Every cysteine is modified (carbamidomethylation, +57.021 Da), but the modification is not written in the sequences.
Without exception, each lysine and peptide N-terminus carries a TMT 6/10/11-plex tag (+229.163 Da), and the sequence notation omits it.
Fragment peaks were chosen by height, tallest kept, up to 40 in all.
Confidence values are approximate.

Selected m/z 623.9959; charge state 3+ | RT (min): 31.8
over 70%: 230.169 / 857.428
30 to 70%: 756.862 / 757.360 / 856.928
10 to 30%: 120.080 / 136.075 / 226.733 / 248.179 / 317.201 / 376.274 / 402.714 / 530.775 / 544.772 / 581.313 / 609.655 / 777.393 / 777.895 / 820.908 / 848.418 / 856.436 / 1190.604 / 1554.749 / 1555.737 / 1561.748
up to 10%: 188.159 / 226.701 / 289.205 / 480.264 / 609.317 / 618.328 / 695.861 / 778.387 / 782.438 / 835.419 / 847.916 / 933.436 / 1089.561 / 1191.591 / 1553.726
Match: SYTVTGVEMFQK, carrying a sodium ion in place of a proton (+21.982 Da) at an undetermined site
Probability correct: 90%
Observed mass: 1868.966 Da
Peak assignments:
120.080: immonium F
136.075: immonium Y
230.169: cleaved tag
289.205: a1
317.201: b1
376.274: y1
480.264: b2
581.313: b3
618.328: precursor-NH3^3
695.861: y10^2
777.393: y11^2
777.895: y11^2+i
778.387: y11^2+2i
782.438: y4
1089.561: y7
1190.604: y8
1191.591: y8+i

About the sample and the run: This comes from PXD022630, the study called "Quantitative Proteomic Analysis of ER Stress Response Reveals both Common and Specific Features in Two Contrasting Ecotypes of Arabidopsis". Sample source (organism): Arabidopsis thaliana. Sample details: material: whole seedlings. Protein cleavage by trypsin. The spectra come from Q Exactive, and fragmentation was by HCD.